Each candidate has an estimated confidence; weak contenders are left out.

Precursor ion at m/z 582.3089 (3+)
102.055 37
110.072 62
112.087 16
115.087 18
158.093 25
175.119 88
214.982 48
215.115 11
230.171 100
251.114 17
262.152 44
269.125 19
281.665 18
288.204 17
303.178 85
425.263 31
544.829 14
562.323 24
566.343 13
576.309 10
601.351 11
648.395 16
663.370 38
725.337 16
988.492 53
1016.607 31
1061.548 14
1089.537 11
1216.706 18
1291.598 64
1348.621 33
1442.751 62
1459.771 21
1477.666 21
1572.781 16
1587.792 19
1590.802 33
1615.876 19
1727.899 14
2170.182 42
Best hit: EREEANLK[+229.1629]QDAGR (confident, 99%)
Formula: C68[13C]4H122N23[15N]O26; Monoisotopic mass: 1743.9067 Da; Precursor error: -1.0 ppm; Explained intensity: 43%; Cleavages seen: 6 of 12; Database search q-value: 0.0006; Source protein: Membrane-associated guanylate kinase, WW and PDZ domain-containing protein 1 (MAGI1, Q96QZ7); Precursor neutral mass: 1743.905 Da; Stretches of unproven order: A5-N6, L7-D10, A11-G12
Assignments: 102.055 (a1), 112.087 (imm(R-NH3)), 158.093 (y1-NH3), 175.119 (y1), 215.115 (y2-NH3), 230.171 (intact tag), 269.125 (b2-NH3), 303.178 (y3), 576.309 (precursor-H2O+++), 601.351 (y9++), 1016.607 (y7), 1442.751 (b10), 1459.771 (y11), 1615.876 (y12)

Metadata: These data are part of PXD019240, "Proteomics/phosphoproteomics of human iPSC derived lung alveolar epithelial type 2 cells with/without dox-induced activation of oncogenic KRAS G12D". The sample was obtained from Homo sapiens. Experimental condition: strain: iPSC line with NKX2-1 GFP and SFTPC tdTomato reporters; material: iPSC-derived alveolar epithelial type 2 cells; genotype: doxycycline-inducible KRAS G12D in AAVS1; extract: whole proteome; tmt mix: doxycycline vs vehicle. The sample was digested using trypsin. Acquisition instrument: Q Exactive HF-X. Peaks come from MaxQuant's processed lists, in which most multiply charged fragments are given as 1+.